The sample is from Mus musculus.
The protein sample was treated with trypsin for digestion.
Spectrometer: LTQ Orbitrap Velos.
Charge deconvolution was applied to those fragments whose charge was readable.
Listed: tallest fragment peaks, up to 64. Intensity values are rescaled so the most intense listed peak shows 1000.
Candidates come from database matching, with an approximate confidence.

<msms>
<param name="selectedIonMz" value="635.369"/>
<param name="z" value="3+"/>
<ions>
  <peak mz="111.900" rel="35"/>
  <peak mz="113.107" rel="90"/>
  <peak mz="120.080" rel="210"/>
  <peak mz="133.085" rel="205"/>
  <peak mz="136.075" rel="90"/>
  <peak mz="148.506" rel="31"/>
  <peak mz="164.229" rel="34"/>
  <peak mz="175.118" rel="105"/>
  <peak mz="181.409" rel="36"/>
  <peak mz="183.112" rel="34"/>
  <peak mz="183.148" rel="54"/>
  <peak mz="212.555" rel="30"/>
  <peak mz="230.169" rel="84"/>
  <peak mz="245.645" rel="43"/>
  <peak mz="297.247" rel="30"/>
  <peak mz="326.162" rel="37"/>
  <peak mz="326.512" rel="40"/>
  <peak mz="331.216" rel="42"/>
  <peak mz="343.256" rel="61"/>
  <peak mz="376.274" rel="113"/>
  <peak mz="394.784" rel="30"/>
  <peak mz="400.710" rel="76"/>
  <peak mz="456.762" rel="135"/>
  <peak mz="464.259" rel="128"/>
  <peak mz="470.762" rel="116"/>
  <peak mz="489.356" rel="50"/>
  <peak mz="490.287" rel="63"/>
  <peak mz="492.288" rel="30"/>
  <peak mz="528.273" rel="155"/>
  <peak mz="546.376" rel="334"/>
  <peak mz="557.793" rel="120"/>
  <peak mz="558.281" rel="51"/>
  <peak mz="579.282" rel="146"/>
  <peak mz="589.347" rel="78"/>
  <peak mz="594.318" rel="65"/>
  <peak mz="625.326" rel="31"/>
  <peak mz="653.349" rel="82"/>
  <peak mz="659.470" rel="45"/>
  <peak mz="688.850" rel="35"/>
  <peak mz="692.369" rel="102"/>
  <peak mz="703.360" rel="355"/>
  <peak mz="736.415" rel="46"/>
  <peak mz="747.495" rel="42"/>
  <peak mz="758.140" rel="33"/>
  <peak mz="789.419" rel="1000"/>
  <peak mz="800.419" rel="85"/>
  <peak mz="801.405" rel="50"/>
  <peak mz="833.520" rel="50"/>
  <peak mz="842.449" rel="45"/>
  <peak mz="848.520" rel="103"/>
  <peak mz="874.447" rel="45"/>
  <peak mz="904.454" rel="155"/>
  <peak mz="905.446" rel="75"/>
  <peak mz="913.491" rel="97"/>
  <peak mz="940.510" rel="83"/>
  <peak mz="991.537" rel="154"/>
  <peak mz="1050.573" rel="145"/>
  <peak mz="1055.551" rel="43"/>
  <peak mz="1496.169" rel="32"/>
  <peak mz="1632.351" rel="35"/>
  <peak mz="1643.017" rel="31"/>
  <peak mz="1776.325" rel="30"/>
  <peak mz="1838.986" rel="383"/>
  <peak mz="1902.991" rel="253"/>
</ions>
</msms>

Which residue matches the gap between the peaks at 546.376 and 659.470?
The peaks are 113.094 apart, matching leucine or isoleucine (L/I) with residue mass 113.084.

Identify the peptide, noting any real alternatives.
(tmt)-NMIDPLGTSSLGLK(tmt)
Estimated probability: 0.99

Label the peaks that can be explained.
b4 703.360, y3 546.376, y1 376.274, b6 913.491, b5 800.419, tag ion 230.169, y2 489.356, y6 833.520, y4 659.470

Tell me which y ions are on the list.
y1, y2, y3, y4 and y6.

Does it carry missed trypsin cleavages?
No, none.

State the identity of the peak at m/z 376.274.
m/z 376.274 corresponds to y1, i.e. the last residue (K), charge 1+.